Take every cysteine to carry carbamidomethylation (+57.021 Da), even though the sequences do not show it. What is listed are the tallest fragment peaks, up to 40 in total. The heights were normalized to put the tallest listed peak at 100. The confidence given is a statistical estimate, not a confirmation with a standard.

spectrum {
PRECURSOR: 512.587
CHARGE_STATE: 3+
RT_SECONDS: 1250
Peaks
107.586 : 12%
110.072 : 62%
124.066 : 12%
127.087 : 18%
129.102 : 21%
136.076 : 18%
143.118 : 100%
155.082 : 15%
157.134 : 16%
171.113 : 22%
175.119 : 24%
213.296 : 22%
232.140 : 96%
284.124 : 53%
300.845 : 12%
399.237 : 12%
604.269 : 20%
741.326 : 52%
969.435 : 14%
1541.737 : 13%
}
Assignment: AVPGEIEVHEQDGR
How sure: 90%
Formula: C64H102N20O24
Theoretical neutral mass: 1534.7376 Da
Observed mass: 1534.739 Da
Order not shown by the fragments: A1-V2, P3-I6, E7-V8, E10-D12
Peak labels: a2 at 143.118, y2 at 232.140, imm. H at 110.072, int PGE at 284.124, y6 at 741.326, y1 at 175.119, b2 at 171.113, y5 at 604.269, int PG-28 at 127.087, int PG at 155.082, y8 at 969.435

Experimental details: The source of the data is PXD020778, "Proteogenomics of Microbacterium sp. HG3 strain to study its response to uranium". The sample is from Microbacterium sp. Experimental condition: strain: HG3. The proteins had been digested by trypsin. Acquisition was done on Q Exactive HF.